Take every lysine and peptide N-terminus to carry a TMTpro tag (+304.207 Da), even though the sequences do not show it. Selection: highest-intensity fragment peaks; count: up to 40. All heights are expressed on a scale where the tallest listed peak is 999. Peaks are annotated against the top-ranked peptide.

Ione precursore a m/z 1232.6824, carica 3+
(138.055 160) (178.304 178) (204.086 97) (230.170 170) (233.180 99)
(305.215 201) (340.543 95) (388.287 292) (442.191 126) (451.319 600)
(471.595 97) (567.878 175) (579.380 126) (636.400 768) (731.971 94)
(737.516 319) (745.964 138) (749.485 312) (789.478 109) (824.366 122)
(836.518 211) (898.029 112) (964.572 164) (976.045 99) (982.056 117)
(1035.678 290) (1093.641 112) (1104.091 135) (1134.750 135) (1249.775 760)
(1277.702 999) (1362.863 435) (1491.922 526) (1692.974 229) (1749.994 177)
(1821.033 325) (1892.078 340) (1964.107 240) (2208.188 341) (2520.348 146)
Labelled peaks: 305.215 -> cleaved tag, 442.191 -> internal PSEQ, 451.319 -> y(1), 567.878 -> b(5)++, 579.380 -> y(2), 636.400 -> y(3), 737.516 -> b(1), 745.964 -> b(8)++, 749.485 -> y(4), 789.478 -> b(9)++, 836.518 -> y(5), 964.572 -> y(6), 982.056 -> b(14)++, 1035.678 -> b(4), 1104.091 -> b(16)++, 1134.750 -> b(5), 1249.775 -> b(6), 1277.702 -> y(9), 1362.863 -> b(7), 1692.974 -> b(10), 1749.994 -> b(11), 1821.033 -> b(12), 1892.078 -> b(13)
Best match: KGLQVDLQSDGAAAEDIVPSEQSLGQK
Est. probability: 99%
Precursor error: +1.5 ppm; Explained intensity: 71%; Backbone bonds with an ion: 20 of 26; Protein's organism: Mus musculus; Observed mass: 3695.025 Da

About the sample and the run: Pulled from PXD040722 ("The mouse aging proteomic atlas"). The origin of the sample is Mus musculus. The sample: strain: C57BL/6J; genotype: wild type; mixed in run: ages 6, 15, 24 and 30 months. The enzyme used for digestion was trypsin. Spectra were acquired on Orbitrap Fusion Lumos.